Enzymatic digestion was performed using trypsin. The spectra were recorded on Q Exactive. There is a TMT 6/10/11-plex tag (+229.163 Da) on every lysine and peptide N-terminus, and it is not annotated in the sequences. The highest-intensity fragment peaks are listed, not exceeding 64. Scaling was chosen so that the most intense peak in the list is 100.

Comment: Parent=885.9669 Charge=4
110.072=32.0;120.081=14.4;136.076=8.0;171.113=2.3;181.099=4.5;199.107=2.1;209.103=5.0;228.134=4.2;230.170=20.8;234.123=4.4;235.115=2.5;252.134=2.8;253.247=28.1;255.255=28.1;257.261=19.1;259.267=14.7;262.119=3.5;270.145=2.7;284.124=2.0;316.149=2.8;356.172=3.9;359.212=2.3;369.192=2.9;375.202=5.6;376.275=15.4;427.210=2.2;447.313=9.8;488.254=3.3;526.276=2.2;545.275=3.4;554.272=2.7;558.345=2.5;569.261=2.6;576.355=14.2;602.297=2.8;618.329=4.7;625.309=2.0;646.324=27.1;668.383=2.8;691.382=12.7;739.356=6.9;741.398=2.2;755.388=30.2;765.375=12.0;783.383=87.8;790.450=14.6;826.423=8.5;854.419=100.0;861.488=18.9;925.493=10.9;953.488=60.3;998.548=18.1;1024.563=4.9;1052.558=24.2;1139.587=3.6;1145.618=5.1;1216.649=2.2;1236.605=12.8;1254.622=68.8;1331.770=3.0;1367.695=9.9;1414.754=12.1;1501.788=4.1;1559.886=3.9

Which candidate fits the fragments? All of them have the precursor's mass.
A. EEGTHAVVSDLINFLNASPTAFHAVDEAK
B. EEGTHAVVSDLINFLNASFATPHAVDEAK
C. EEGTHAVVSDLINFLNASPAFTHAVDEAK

Answer A: EEGTHAVVSDLINFLNASPTAFHAVDEAK.

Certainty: 0.99
What each peak is:
y1 +K: 376.275
y2 +A: 447.313
y3 +E: 576.355
y4 +D: 691.382
y5 +V: 790.450
y6 +A: 861.488
y7 +H: 998.548
y8 +F: 1145.618
y9 +A: 1216.649
y11 +PT: 1414.754
y12 +S: 1501.788
b1 +E: 359.212
b2 +E: 488.254
b3 +G: 545.275
b4 +T: 646.324
b5 +H: 783.383
b6 +A: 854.419
b7 +V: 953.488
b8 +V: 1052.558
b9 +S: 1139.587
b10 +D: 1254.622
b11 +L: 1367.695
y3-18: 558.345
b5-18: 765.375
b10-18: 1236.605
a4: 618.329
a5: 755.388
a6: 826.423
a7: 925.493
a8: 1024.563
int. AV: 171.113
int. PT-18: 181.099
int. PT: 199.107
int. HA: 209.103
int. IN: 228.134
int. NF-28: 234.123
int. PTA-18: 252.134
int. NF: 262.119
int. PTA: 270.145
int. SDL: 316.149
int. AFH: 356.172
int. INF: 375.202
int. AFHA: 427.210
int. PTAFH: 554.272
int. PTAFHA: 625.309
immonium H: 110.072
immonium F: 120.081
intact tag: 230.170